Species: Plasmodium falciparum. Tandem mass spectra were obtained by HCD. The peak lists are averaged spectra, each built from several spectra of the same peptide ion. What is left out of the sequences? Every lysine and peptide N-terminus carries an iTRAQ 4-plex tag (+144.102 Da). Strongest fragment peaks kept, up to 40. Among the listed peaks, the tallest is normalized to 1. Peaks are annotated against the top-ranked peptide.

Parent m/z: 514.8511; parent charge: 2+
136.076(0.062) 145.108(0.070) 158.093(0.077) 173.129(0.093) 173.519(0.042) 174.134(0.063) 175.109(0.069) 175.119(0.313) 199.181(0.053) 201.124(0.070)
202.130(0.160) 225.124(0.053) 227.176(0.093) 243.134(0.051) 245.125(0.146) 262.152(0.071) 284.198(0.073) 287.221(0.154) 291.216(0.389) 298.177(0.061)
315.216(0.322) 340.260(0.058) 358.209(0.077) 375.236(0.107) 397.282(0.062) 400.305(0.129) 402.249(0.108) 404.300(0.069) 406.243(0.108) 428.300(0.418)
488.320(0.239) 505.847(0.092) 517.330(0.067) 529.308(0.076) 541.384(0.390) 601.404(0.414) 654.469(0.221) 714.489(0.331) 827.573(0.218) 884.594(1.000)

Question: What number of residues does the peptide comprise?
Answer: 8 residues long.

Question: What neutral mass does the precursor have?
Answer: Take the m/z, subtract 1.00728, multiply what remains by 2, and you get 1027.688 Da.

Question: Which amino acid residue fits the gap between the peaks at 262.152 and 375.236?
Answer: The match is leucine or isoleucine (L/I): gap 113.084, residue mass 113.084.

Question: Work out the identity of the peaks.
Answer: 175.119 y1 +R, 262.152 y2 +S, 375.236 y3 +L, 488.320 y4 +L, 601.404 y5 +L, 714.489 y6 +L, 827.573 y7 +L, 202.130 b1 +G, 315.216 b2 +L, 428.300 b3 +L, 541.384 b4 +L, 654.469 b5 +L, 158.093 y1-NH3, 245.125 y2-NH3, 358.209 y3-NH3, 174.134 a1, 287.221 a2, 400.305 a3, 505.847 p-H2O^2+, 173.129 internal LS-CO, 199.181 internal LL-CO, 201.124 internal LS, 227.176 internal LL, 340.260 internal LLL, 145.108 cleaved tag

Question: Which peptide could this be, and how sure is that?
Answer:
  GLLLLLSR	99%